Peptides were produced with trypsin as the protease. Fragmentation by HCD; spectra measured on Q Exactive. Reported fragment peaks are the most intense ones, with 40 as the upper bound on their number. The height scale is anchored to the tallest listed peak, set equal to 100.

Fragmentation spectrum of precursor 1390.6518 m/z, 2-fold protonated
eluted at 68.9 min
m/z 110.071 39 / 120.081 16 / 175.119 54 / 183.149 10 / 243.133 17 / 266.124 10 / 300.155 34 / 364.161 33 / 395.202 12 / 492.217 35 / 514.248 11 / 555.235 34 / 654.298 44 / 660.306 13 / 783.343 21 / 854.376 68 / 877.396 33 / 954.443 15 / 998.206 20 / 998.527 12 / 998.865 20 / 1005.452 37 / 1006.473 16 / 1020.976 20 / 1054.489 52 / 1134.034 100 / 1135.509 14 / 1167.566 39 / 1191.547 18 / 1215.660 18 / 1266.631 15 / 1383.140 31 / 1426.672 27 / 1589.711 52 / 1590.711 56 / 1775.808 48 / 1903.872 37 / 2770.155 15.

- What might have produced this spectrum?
  #1 LEGVDPEHQSVYC[Carbamidomethyl]VLTVAEVC[Carbamidomethyl]GYR	near certain, 99%

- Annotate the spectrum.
  y1 175.119; y3 395.202; y4 555.235; y5 654.298; y6 783.343; y7 854.376; y9 1054.489; y10 1167.566; y11 1266.631; y12 1426.672; y13 1589.711; y15 1775.808; y16 1903.872; y17 2+ 1020.976; y19 2+ 1134.034; b2 243.133; b3 300.155; b5 514.248; b8 877.396; b9 1005.452; b11 1191.547; HQ internal 266.124; PEH internal 364.161; PEHQ internal 492.217; imm H 110.071; y13 M+1 1590.711

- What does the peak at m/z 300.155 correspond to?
  You are looking at b3 at m/z 300.155, which corresponds to the first 3 residues (LEG), charge 1+.

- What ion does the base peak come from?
  Peak at m/z 1134.034, assigned y19 2+: the last 19 residues (PEHQSVYCVLTVAEVCGYR), charge 2+.

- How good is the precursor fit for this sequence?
  Using the theoretical m/z of 1390.6546, one obtains an error of -2.0 ppm.

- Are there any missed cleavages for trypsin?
  No missed sites.